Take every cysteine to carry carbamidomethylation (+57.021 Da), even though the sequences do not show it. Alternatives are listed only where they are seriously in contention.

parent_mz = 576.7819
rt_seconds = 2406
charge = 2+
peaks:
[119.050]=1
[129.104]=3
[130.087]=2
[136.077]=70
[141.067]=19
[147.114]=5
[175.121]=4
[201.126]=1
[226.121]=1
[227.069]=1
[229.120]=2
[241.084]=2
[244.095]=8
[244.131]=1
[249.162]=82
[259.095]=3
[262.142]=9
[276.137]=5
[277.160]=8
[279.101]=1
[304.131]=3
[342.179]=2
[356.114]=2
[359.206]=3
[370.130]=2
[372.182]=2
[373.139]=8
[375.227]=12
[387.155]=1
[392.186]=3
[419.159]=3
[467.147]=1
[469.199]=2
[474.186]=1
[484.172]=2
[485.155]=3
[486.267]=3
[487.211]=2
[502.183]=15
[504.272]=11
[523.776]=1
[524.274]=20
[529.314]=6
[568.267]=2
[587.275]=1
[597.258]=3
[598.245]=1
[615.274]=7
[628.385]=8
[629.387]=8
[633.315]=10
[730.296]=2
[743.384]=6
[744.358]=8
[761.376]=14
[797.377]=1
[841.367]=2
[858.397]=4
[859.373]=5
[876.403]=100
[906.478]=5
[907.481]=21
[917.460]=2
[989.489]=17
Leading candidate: YIDQEELN(+0.98)K
Estimated confidence: 99%
PTMs: deamidation on N8 | Error: +12.7 ppm | Intensity explained: 71% | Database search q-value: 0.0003 | Measured neutral mass: 1151.549 Da
Peak identities: [(147.114, "y(1)"), (262.142, "y(2)"), (375.227, "y(3)"), (504.272, "y(4)"), (633.315, "y(5)"), (761.376, "y(6)"), (876.403, "y(7)"), (989.489, "y(8)"), (277.160, "b(2)"), (392.186, "b(3)"), (129.104, "y(1)-18"), (130.087, "y(1)-17"), (244.131, "y(2)-18"), (372.182, "y(6)-18^2"), (858.397, "y(7)-18"), (859.373, "y(7)-17"), (249.162, "a(2)"), (568.267, "parent-17^2"), (201.126, "internal ID-28"), (229.120, "internal ID"), (241.084, "internal EE-18"), (244.095, "internal DQ"), (259.095, "internal EE"), (373.139, "internal DQE"), (387.155, "internal QEE"), (487.211, "internal EELN(+0.98)"), (502.183, "internal DQEE"), (136.077, "imm Y")]

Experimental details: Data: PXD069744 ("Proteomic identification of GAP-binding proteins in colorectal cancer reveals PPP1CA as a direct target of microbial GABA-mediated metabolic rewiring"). In terms of species, the sample is from Homo sapiens. Protease: trypsin. Fragmentation: HCD; instrument: Orbitrap Fusion Lumos.